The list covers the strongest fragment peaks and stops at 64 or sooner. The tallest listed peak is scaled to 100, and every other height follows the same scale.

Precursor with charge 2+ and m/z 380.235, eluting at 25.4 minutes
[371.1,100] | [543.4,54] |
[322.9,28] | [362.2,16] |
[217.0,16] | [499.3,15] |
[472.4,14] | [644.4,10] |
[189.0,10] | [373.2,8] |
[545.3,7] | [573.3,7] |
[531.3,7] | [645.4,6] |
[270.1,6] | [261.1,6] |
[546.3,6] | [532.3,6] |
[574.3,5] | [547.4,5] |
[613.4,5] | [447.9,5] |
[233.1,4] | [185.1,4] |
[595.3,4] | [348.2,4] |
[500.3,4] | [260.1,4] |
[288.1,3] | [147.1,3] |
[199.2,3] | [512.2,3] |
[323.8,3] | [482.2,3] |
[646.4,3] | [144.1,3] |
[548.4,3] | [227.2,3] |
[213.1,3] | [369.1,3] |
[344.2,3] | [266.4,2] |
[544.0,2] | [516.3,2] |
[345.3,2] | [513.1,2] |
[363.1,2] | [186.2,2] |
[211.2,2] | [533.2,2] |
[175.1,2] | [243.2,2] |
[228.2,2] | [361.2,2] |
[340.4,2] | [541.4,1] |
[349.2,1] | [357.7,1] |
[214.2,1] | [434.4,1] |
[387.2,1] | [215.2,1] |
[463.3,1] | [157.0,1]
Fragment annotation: 147.1 (y1), 373.2 (y3), 472.4 (y4), 543.4 (y5), 644.4 (y6), 322.9 (y6 2+), 217.0 (b2), 288.1 (b3), 500.3 (b5), 613.4 (b6), 270.1 (b3-H2O), 369.1 (b4-H2O), 482.2 (b5-H2O), 595.3 (b6-H2O), 189.0 (a2), 371.1 (precursor-H2O 2+)
Peptide: DTAVLIK
Match confidence: 0.99
Mods: none | Formula: C34H62N8O11 | Monoisotopic mass: 758.4538 Da | Matched intensity: 61% | Bond coverage: 6 of 6

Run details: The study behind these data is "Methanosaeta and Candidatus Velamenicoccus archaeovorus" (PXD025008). The enzyme used for digestion was trypsin. Note that the data were acquired on LTQ Orbitrap Velos with CID fragmentation. Low-resolution MS/MS; allow 0.5 m/z on fragment masses.